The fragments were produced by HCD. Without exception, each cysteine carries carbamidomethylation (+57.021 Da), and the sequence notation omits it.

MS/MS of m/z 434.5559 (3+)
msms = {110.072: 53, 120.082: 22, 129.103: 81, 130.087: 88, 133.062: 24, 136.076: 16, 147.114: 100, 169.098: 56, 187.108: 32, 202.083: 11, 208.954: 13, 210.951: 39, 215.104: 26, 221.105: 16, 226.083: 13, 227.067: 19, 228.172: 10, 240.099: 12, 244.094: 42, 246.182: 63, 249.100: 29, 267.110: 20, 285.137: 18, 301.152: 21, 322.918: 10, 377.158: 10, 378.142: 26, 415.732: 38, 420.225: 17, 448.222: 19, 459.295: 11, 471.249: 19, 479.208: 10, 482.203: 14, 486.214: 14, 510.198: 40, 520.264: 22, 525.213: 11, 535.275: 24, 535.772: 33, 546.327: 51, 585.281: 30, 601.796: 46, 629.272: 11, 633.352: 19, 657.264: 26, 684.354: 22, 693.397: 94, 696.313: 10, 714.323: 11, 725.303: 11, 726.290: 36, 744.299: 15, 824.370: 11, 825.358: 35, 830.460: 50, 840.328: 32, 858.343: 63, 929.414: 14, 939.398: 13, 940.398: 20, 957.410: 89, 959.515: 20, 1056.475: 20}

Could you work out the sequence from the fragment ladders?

A neutral mass of 1300.646 Da follows from the precursor at m/z 434.5559 with charge 3+.

y ions: C-terminus first, starting mass water plus a proton (19.018):
y1 147.114: +128.096 = K
y2 246.182: +99.068 = V
y4 459.295: +213.113 = a gap that may be G + R, or N + V (this step gives no order)
y5 546.327: +87.032 = S
y6 693.397: +147.070 = F
y7 830.460: +137.063 = H
The last y ion falls 471.19 short of MH+, which corresponds to an open gap

b series read N-terminus first; origin at a proton (1.007):
b2 215.104: +214.097 = a gap that may be D + V (this step gives no order)
b ion 957.410: +742.306 = an open gap
b ion 1056.475: +99.065 = V
Last b ion to MH+ minus water: 227.17 = a gap that may be K + V (this step gives no order)

Given the precursor mass, the b ion at 215.104 and the y ion at 830.460 break bonds that are 257.10 apart: a gap that may be C(+57.02) + P, or E + Q (this step gives no order)
Given the precursor mass, the b ion at 957.410 and the y ion at 459.295 break bonds that are 114.04 apart: N

From these steps alone: [214.097][257.10]HFSNVVK.

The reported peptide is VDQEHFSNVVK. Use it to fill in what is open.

Gap 214.097 -> VD (214.095)
Gap 257.10 -> QE (257.101)
The whole peptide comes to 1300.641 Da, against 1300.646 measured.

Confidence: 0.99
Peaks accounted for:
147.114  y1
693.397  y6
957.410  b8
130.087  y1-NH3
129.103  y1-H2O
246.182  y2
110.072  imm(H)
546.327  y5
830.460  y7
601.796  y10++
244.094  DQ internal
510.198  DQEH internal
415.732  y7++
825.358  b7-H2O
535.772  y9-NH3++
187.108  a2
249.100  EH-H2O internal
215.104  b2
535.275  y9-H2O++
120.082  imm(F)
301.152  SNV internal
267.110  EH internal
1056.475  b9
448.222  FSNV internal
471.249  y8-H2O++
285.137  HF internal
929.414  a8
486.214  HFSN internal
939.398  b8-H2O
459.295  y4
202.083  SN internal
479.208  b8++
228.172  y2-H2O